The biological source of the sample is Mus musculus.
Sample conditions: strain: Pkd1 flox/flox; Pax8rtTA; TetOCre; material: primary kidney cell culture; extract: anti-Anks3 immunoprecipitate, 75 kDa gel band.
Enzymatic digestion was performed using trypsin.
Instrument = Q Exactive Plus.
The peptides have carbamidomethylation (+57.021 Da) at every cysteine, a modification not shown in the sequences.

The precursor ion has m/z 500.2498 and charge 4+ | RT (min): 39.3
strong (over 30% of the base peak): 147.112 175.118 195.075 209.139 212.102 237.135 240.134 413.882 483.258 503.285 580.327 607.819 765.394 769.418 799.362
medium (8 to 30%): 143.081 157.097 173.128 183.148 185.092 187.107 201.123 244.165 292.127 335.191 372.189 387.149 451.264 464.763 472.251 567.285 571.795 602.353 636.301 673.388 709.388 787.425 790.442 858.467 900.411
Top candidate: NPSPSSDVSTEKPSIHSTK, 0.90
Modifications: none
Elemental formula: C83H136N24O33
Calculated monoisotopic mass: 1996.9702 Da
Mass error: -0.0 ppm
Intensity explained: 28%
Bond coverage: 7 of 18
Protein: Polycomb protein SCMH1 (Scmh1, Q8K214)
Measured neutral mass: 1996.970 Da
Ions assigned: 769.42 y7+, 607.82 y11++, 195.08 b2-NH3+, 147.11 y1+, 212.10 b2+, 387.15 internal-PSSD, 335.19 y3+, 472.25 y4+, 567.29 y16+++